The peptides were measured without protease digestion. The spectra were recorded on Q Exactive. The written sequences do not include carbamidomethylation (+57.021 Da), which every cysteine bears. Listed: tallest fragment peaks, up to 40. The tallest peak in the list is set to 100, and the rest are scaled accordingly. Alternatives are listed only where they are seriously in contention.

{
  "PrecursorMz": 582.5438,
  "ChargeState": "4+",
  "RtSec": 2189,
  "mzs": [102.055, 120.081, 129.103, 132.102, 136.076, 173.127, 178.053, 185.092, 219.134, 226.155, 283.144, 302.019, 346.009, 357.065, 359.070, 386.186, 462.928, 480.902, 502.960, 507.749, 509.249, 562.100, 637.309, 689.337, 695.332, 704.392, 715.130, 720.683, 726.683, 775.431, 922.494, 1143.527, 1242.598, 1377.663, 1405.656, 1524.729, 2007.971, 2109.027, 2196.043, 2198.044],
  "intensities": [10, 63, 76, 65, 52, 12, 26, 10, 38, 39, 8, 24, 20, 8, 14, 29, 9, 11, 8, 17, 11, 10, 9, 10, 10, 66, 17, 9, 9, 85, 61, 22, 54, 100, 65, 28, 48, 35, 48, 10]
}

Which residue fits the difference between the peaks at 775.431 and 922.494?
With a residue mass of 147.068, phenylalanine (F) matches the gap of 147.063.

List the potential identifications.
PKCPKCDKEVYFAERVTSL (confidence 0.99)

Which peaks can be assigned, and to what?
102.055  imm E
120.081  imm F
132.102  y1
136.076  imm Y
219.134  y2
226.155  b2
386.186  b3
507.749  b8++
704.392  y6
775.431  y7
922.494  y8
1143.527  b9
1242.598  b10
1377.663  a11
1405.656  b11
2007.971  b16
2109.027  b17
2196.043  b18